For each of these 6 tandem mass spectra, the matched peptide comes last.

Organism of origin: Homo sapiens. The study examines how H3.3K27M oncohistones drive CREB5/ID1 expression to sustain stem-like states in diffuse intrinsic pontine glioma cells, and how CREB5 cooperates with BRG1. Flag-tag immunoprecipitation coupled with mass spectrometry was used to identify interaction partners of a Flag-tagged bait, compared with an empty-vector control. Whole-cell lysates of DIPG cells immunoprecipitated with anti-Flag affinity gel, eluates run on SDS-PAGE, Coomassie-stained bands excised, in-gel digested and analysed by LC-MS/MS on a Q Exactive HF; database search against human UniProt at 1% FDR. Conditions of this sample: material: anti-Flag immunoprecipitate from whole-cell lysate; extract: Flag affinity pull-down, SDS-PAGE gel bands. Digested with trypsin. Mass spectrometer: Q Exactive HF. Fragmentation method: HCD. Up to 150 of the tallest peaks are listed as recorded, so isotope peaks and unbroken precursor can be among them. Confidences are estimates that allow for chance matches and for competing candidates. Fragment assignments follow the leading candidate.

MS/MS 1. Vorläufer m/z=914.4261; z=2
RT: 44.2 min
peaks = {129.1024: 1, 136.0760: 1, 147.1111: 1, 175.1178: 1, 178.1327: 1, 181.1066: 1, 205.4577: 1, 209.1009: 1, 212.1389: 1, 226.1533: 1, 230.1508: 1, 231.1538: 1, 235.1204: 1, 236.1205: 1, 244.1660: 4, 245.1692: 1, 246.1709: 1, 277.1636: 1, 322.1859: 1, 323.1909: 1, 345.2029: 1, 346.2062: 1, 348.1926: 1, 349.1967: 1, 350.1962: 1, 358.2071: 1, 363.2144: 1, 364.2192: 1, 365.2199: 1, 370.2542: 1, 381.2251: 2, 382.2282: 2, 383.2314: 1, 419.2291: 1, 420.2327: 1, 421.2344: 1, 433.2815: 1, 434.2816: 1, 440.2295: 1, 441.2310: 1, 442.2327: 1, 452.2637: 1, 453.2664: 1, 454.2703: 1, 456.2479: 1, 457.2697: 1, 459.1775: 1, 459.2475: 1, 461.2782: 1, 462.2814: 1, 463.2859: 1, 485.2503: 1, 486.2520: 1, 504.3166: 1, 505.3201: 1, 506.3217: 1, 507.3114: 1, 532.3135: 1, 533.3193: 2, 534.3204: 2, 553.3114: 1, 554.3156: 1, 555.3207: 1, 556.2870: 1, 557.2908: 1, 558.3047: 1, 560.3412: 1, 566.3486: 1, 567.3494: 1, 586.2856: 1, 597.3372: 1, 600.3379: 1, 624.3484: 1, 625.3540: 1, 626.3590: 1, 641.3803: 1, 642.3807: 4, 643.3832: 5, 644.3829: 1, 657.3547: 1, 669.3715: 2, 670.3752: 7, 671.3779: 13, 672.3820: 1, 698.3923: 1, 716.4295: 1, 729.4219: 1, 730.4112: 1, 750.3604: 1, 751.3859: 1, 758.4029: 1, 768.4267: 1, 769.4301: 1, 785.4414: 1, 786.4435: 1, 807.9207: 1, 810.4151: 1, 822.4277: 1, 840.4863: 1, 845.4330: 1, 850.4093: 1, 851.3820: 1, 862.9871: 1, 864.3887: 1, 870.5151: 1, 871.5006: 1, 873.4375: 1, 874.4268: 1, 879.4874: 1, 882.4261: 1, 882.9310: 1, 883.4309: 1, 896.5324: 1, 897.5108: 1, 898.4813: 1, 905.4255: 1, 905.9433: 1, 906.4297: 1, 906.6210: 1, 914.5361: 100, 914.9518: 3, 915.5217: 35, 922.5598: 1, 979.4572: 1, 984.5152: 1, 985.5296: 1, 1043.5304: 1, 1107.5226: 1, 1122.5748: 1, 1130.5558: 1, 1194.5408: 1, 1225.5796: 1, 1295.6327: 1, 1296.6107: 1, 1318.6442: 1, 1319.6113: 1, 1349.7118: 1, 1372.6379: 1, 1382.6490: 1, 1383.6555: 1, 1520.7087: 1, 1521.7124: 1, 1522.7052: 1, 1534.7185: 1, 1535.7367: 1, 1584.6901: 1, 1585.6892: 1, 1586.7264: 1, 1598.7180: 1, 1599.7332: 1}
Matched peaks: 147.1111 is y1+ +K; 244.1660 is y2+ +P; 456.2479 is y4+ +PD; 750.3604 is y6+ +FM(+15.99); 979.4572 is y8+ +TQ; 1107.5226 is y10+ +GA; 1194.5408 is y11+ +S; 1382.6490 is y13+ +ST; 1598.7180 is y15+ +SE; 230.1508 is b2+ +TK; 1225.5796 is b12+; 1584.6901 is b15+ +M(+15.99)PD; 129.1024 is y1-H2O+; 1130.5558 is y11-CH4SO+; 212.1389 is b2-H2O+; 882.4261 is p-CH4SO++; 905.4255 is p-H2O++; 245.1692 is y2+ M+1; 246.1709 is y2+ M+2; 882.9310 is p-CH4SO++ M+1; 883.4309 is p-CH4SO++ M+2; 1383.6555 is y13+ M+1; 1585.6892 is b15+ M+1; 1599.7332 is y15+ M+1
Match: TKSESTSGATQFM(+15.99)PDPK, 90%
Molecular formula: C76H122N20O30S | Share of listed intensity explained: 6% | Protein match: MICOS complex subunit MIC27 (APOOL, Q6UXV4)

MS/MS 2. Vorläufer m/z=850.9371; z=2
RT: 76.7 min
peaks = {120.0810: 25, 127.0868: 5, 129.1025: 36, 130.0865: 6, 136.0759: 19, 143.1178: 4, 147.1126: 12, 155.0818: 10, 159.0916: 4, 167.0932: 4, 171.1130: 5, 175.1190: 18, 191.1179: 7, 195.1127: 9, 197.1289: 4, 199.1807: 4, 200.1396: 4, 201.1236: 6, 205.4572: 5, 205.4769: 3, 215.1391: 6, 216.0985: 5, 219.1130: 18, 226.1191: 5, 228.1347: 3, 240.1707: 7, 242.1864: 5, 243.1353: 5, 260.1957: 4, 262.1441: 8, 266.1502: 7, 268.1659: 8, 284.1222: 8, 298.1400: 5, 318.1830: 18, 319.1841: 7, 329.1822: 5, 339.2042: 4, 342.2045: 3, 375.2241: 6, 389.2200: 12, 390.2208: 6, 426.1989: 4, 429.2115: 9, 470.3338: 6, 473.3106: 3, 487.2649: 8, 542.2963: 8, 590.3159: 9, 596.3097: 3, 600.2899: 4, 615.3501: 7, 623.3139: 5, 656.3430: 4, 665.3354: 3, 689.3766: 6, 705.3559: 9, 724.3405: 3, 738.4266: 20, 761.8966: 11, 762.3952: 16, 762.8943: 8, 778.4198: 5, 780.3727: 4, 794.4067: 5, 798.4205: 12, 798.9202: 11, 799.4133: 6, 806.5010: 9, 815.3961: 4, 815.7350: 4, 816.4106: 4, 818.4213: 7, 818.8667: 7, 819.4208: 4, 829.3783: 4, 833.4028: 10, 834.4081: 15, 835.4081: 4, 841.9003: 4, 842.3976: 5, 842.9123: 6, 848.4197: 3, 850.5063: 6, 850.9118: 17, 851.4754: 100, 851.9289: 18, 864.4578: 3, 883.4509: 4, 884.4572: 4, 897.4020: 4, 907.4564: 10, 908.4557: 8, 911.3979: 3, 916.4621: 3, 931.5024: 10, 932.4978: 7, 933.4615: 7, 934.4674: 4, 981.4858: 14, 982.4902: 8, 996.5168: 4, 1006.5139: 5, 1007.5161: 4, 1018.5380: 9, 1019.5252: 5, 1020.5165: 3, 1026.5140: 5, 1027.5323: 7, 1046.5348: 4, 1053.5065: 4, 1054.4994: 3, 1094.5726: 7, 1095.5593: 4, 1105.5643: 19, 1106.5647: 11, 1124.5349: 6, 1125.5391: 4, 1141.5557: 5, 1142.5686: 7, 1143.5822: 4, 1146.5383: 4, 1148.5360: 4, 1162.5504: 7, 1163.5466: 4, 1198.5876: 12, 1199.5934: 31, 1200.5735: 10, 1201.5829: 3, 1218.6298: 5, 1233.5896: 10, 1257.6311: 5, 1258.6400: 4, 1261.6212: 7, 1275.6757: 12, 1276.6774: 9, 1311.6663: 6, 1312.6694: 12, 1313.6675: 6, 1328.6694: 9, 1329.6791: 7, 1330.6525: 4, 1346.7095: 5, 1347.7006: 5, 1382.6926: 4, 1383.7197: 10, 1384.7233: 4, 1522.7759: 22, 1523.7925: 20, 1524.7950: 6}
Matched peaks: 175.1190 is y1+ +R; 487.2649 is y4+ +PSQ; 931.5024 is y8+; 1018.5380 is y9+ +S; 1105.5643 is y10+ +S; 1218.6298 is y11+ +L; 1275.6757 is y12+ +G; 1346.7095 is y13+ +A; 155.0818 is b2+ +GP; 284.1222 is b3+ +E; 426.1989 is b5+ +AA; 596.3097 is b7+ +GL; 1311.6663 is b14+; 665.3354 is b8-H2O+; 127.0868 is a2+; 120.0810 is imm(F); 932.4978 is y8+ M+1; 1106.5647 is y10+ M+1; 1276.6774 is y12+ M+1
Match: GPEAAGLSSPLSFPSQR, 95%
Molecular formula: C74H117N21O25 | Share of listed intensity explained: 14% | Protein match: Histone-lysine N-methyltransferase, H3 lysine-79 specific (DOT1L, Q8TEK3)

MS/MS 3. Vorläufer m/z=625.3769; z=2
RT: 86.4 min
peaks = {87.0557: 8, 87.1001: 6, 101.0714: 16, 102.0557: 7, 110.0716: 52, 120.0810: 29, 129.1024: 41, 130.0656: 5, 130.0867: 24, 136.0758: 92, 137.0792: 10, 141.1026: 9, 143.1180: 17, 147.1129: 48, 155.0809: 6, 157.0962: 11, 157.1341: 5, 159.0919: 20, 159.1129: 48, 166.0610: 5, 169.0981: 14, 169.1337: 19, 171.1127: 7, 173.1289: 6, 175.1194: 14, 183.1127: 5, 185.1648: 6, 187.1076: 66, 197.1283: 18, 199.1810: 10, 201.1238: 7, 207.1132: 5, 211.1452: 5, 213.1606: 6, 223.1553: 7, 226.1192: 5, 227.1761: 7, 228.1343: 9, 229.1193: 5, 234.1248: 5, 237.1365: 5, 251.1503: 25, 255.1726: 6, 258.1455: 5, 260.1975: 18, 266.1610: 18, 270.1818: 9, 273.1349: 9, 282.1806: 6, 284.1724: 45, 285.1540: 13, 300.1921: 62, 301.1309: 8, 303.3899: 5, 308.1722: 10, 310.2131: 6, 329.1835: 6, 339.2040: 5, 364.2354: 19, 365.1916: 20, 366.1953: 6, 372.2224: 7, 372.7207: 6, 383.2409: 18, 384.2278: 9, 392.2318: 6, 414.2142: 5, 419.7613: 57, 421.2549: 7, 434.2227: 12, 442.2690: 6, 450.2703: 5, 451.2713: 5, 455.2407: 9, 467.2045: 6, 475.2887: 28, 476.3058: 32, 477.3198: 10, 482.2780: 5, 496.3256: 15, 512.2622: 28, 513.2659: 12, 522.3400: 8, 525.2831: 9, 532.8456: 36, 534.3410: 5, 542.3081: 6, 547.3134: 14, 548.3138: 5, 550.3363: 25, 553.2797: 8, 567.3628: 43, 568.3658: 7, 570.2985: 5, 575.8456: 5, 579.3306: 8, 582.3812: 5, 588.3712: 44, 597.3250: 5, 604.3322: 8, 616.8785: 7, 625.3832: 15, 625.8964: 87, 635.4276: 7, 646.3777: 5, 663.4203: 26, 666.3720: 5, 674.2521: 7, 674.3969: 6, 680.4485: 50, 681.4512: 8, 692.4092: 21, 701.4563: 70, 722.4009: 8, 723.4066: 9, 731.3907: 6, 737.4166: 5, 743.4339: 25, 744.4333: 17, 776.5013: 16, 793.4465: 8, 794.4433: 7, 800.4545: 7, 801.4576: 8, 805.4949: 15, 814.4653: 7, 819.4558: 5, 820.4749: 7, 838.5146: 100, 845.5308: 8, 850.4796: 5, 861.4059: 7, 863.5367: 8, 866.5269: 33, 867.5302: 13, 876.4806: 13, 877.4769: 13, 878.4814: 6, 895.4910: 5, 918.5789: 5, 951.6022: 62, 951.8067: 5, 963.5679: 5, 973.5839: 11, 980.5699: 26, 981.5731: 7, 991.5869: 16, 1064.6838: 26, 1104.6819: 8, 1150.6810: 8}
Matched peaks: 147.1129 is y1+ +K; 284.1724 is y2+ +H; 383.2409 is y3+ +V; 496.3256 is y4+ +L; 567.3628 is y5+ +A; 680.4485 is y6+ +L; 866.5269 is y7+ +W; 980.5699 is y8+ +N; 1150.6810 is y10+ +GL; 575.8456 is y10++; 157.0962 is b2+ +VG; 270.1818 is b3+ +L; 384.2278 is b4+ +N; 130.0867 is y1-NH3+; 266.1610 is y2-H2O+; 550.3363 is y5-NH3+; 663.4203 is y6-NH3+; 482.2780 is y8-NH3++; 553.2797 is b5-NH3+; 850.4796 is b8-NH3+; 129.1024 is a2+; 285.1540 is int GLN; 414.2142 is int LNW; 421.2549 is int ALVH; 87.0557 is imm(N); 110.0716 is imm(H); 159.0919 is imm(W); 568.3658 is y5+ M+1; 681.4512 is y6+ M+1; 867.5302 is y7+ M+1; 981.5731 is y8+ M+1
Match: VGLNWLALVHK, 99%
Molecular formula: C60H96N16O13 | Share of listed intensity explained: 26% | Protein match: SWI/SNF-related matrix-associated actin-dependent regulator of chromatin subfamily A containing DEAD/H box 1 (SMARCAD1, Q9H4L7)

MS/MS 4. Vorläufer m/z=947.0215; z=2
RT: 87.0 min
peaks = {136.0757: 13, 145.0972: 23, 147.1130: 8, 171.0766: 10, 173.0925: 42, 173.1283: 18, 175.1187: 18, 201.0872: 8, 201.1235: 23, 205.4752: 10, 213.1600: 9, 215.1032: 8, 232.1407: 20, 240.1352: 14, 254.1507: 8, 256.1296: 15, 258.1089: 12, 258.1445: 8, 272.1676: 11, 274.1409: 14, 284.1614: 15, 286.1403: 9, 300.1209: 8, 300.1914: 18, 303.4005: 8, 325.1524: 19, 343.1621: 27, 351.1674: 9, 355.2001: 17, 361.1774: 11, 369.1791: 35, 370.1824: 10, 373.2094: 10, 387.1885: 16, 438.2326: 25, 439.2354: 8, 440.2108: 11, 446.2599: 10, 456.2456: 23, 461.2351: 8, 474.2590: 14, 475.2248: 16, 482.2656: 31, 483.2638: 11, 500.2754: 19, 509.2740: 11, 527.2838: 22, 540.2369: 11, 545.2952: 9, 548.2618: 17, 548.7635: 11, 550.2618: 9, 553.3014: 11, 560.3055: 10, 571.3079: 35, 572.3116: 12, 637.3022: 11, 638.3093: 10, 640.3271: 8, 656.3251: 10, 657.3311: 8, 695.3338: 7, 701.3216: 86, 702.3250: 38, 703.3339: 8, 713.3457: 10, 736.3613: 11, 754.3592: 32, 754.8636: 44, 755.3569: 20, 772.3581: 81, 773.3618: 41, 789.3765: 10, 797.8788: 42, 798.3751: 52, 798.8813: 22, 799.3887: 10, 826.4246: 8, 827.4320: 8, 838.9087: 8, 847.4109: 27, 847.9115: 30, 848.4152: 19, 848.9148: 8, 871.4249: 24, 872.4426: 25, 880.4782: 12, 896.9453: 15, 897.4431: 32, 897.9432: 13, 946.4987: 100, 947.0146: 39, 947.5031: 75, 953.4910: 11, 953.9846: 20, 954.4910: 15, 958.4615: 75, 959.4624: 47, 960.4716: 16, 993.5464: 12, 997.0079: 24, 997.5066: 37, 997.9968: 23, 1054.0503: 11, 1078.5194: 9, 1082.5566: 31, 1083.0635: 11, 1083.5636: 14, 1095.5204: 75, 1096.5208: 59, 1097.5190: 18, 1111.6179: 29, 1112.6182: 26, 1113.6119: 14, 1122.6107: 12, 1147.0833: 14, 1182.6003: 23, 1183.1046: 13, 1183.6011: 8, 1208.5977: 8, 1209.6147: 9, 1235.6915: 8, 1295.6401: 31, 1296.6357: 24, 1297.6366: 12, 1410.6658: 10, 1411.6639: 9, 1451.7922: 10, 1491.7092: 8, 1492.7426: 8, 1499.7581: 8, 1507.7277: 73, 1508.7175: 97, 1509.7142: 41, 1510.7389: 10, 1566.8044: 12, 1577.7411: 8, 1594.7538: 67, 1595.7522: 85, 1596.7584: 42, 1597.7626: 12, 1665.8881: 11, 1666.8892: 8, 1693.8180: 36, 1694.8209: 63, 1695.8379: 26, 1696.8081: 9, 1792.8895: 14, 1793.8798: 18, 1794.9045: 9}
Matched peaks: 175.1187 is y1+ +R; 880.4782 is y8+; 1122.6107 is y10+ +EL; 1235.6915 is y11+ +L; 1451.7922 is y13+ +DT; 1566.8044 is y14+ +D; 1665.8881 is y15+ +V; 553.3014 is y10-NH3++; 640.3271 is b6-H2O+; 947.0146 is p++; 1666.8892 is y15+ M+1
Match: KVVDDTLELTLGSTVFR, 90%
Molecular formula: C84H141N21O28 | Share of listed intensity explained: 5% | Protein match: A-kinase anchor protein 11 (AKAP11, Q9UKA4)

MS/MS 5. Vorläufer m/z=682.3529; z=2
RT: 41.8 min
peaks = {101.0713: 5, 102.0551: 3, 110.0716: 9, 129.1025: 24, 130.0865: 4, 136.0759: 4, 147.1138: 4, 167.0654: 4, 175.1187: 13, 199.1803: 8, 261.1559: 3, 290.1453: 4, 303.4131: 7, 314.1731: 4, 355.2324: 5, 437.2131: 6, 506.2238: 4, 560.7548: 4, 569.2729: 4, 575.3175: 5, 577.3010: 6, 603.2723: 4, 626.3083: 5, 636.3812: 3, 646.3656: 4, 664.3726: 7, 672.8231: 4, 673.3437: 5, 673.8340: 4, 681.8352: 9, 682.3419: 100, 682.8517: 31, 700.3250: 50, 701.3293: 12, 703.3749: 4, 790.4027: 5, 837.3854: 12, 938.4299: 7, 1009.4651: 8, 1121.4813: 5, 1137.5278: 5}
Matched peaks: 175.1187 is y1+ +R; 290.1453 is y2+ +D; 506.2238 is y4+ +SE; 603.2723 is y5+ +P; 700.3250 is y6+ +P; 837.3854 is y7+ +H; 938.4299 is y8+ +T; 1009.4651 is y9+ +A; 1137.5278 is y10+ +Q; 569.2729 is y10++; 355.2324 is b3+ +ILQ; 664.3726 is b6+ +ATH; 560.7548 is y10-NH3++; 646.3656 is b6-H2O+; 199.1803 is a2+; 636.3812 is a6+; 673.3437 is p-H2O++; 101.0713 is imm(Q); 102.0551 is imm(E); 110.0716 is imm(H); 701.3293 is y6+ M+1
Match: ILQATHPPSEDR, 99%
Molecular formula: C58H94N18O20 | Share of listed intensity explained: 42% | Protein match: Lysine-specific demethylase 5A (KDM5A, P29375)

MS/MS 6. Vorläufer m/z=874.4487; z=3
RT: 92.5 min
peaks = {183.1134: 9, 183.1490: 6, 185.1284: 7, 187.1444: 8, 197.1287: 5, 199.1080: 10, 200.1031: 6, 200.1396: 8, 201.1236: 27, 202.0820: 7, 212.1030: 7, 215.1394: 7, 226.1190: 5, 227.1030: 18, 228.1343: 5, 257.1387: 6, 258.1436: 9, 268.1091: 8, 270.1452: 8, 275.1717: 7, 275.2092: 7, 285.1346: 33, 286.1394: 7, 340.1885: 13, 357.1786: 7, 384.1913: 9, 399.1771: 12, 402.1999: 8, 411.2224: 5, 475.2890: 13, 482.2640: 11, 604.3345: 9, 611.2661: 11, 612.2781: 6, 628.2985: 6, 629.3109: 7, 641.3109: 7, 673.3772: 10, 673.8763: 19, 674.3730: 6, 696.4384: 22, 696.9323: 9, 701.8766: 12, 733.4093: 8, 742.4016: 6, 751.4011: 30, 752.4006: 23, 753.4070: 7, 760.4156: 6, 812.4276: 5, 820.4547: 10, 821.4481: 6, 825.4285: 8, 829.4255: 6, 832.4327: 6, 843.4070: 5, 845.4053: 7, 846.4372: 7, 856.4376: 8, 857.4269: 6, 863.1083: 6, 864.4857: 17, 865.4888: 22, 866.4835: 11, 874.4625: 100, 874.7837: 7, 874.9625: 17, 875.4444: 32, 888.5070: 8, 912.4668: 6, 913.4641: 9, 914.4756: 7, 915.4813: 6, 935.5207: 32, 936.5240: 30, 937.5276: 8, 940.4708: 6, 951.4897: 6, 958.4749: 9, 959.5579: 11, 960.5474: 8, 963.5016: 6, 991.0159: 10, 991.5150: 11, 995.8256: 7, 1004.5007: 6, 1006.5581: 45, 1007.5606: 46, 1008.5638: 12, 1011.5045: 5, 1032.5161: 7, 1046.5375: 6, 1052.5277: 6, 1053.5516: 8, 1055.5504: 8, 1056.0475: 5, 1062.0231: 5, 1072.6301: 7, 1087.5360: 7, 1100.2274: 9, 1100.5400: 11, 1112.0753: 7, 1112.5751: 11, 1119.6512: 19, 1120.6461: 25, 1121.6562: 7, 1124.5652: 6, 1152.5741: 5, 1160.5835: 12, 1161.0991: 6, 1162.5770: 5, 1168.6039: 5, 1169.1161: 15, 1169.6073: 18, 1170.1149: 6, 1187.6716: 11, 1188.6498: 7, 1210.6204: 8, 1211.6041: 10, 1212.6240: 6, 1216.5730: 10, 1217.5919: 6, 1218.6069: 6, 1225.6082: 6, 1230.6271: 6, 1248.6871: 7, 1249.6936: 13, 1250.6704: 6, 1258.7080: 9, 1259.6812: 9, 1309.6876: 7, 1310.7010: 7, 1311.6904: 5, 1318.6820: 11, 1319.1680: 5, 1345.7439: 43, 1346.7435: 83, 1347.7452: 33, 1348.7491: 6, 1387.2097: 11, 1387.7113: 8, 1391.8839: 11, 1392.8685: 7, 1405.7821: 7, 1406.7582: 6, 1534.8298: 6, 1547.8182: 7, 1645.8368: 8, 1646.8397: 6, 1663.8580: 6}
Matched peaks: 275.2092 is y2+ +KK; 760.4156 is y6+; 888.5070 is y7+ +K; 959.5579 is y8+ +A; 1072.6301 is y9+ +I; 1187.6716 is y10+ +D; 1258.7080 is y11+ +A; 1405.7821 is y12+ +F; 1534.8298 is y13+ +E; 1663.8580 is y14+ +E; 832.4327 is y14++; 991.0159 is y17++ +GFL; 1055.5504 is y18++ +E; 1112.0753 is y19++ +L; 1169.1161 is y20++ +N; 825.4285 is y21+++ +H; 285.1346 is b2+ +FH; 399.1771 is b3+ +N; 641.3109 is b5+ +LE; 845.4053 is b7+ +GF; 958.4749 is b8+ +L; 1087.5360 is b9+ +E; 1216.5730 is b10+ +E; 742.4016 is y6-H2O+; 1645.8368 is y14-H2O+; 1046.5375 is y18-H2O++; 1160.5835 is y20-NH3++; 940.4708 is b8-H2O+; 257.1387 is a2+; 357.1786 is int NLE; 286.1394 is b2+ M+1; 991.5150 is y17++ M+1; 1056.0475 is y18++ M+1; 1112.5751 is y19++ M+1; 1646.8397 is y14-H2O+ M+1
Match: FHNLEGFLEEFADIAKEDQIKK, 99%
Molecular formula: C120H181N29O37 | Share of listed intensity explained: 18% | Protein match: Chromodomain-helicase-DNA-binding protein 4 (CHD4, Q14839)